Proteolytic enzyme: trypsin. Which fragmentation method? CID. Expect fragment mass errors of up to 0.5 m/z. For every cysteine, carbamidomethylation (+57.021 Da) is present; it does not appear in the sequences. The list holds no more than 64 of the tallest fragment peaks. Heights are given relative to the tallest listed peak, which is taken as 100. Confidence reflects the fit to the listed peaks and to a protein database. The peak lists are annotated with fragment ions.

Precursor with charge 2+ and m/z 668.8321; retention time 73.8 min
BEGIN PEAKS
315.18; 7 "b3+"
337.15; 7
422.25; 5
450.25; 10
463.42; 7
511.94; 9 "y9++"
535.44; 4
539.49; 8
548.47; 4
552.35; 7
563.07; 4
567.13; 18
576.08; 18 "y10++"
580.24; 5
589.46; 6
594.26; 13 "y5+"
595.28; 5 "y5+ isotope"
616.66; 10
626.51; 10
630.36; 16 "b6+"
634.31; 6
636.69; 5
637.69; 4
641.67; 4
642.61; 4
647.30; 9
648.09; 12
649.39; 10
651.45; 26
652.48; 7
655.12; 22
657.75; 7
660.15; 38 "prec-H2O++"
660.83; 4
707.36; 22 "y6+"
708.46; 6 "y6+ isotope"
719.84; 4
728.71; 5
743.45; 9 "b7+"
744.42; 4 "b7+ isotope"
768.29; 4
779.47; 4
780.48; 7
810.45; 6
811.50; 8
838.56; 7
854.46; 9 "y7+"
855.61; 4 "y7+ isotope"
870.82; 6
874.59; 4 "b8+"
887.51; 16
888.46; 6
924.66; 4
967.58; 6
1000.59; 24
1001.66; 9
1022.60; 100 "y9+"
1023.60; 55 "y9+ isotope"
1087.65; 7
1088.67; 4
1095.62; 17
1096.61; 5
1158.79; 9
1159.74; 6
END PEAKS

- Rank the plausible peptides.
  DAQPAFIMTNTK (prob. 0.99)